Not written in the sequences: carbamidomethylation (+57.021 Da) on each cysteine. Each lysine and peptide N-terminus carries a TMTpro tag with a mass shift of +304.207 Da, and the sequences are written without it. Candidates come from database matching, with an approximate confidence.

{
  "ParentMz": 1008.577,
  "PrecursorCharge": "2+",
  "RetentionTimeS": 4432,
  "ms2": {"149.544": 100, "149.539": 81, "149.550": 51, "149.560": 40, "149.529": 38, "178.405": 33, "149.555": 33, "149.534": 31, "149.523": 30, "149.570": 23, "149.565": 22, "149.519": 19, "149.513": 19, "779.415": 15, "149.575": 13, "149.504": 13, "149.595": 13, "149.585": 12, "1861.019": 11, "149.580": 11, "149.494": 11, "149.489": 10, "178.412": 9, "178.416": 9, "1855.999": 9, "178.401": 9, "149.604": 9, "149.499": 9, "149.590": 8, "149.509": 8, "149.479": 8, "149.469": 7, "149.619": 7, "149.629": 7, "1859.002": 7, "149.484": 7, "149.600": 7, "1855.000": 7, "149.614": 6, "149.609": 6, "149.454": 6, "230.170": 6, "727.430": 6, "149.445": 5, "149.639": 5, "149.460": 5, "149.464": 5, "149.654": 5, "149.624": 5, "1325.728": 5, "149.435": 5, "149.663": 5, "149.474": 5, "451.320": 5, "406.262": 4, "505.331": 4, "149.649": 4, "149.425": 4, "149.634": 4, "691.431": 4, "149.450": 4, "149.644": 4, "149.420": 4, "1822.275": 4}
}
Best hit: TVSVLEAEGVFEK (very low, 35%)
Ion assignments: {"y1+": 451.320, "y3+": 727.430, "y9+": 1325.728, "b1+": 406.262, "b2+": 505.331, "b4+": 691.431}

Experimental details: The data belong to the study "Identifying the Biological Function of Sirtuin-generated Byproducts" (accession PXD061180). Species sampled: Homo sapiens. Digestion was done with trypsin. Acquisition details: instrument Orbitrap Fusion Lumos, fragmentation HCD.